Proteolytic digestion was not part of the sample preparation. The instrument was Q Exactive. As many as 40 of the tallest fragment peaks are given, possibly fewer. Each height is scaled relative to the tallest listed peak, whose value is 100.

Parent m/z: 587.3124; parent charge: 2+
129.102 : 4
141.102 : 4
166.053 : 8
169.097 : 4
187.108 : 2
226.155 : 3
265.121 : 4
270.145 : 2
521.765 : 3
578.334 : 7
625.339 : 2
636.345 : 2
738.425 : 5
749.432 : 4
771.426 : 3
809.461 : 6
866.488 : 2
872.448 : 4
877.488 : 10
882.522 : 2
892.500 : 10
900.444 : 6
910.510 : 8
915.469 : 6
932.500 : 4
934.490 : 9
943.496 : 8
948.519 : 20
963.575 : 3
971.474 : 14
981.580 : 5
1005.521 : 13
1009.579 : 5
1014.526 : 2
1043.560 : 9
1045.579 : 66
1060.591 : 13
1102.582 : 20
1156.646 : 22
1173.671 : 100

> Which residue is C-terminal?
Leucine or isoleucine [L/I].

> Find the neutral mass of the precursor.
Mass (neutral) 1172.610 Da, computed as (m/z − 1.00728) × 2.

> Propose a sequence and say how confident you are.
APAYQRFHAL (0.99)

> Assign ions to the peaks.
141.102 a2
169.097 b2
521.765 b9^2+
771.426 y6
934.490 y7
1005.521 y8
1102.582 y9

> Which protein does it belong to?
DNA replication factor Cdt1 (CDT1, Q9H211), residues 167 to 176.

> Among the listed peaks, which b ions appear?
b2 and b9.